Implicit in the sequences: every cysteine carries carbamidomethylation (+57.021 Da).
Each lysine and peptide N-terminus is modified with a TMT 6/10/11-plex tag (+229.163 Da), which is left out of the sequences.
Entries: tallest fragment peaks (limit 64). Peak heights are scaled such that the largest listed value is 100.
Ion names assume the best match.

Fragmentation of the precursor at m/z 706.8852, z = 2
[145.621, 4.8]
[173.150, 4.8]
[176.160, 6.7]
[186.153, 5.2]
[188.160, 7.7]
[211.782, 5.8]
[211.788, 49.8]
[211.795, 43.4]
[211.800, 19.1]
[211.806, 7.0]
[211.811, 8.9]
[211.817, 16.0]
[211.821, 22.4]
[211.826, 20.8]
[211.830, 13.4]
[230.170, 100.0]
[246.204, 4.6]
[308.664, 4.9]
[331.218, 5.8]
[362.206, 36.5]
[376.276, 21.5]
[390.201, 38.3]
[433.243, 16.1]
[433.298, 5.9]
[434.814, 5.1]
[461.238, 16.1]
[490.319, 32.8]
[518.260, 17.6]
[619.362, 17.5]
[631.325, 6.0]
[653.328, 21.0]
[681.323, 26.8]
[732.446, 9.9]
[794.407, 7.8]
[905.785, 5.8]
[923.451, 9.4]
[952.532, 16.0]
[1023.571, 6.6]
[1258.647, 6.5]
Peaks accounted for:
- 230.170: tag ion
- 390.201: b1
- 362.206: a1
- 490.319: y3
- 681.323: b4
- 376.276: y1
- 653.328: a4
- 518.260: b3
- 619.362: y4
- 461.238: b2
- 433.243: a2
- 952.532: y7
- 732.446: y5
- 923.451: b6
- 794.407: b5
- 1023.571: y8
- 433.298: y2
Rank 1: CAGYLEGGK
Confidence: confident, 99%
PTMs: only the fixed ones; Molecular formula: C56[13C]8H103N13[15N]2O18S; Mass error: +1.6 ppm; Intensity explained: 59%; Bond coverage: 8 of 8; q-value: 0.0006; Organism: Bos taurus; Peptide ends: one end was not made by the enzyme

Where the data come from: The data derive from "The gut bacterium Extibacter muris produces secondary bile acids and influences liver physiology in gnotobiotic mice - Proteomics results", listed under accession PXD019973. Sample source (organism): Mus musculus. Recorded for this sample: material: liver. Enzyme: trypsin. Instrument | Q Exactive HF.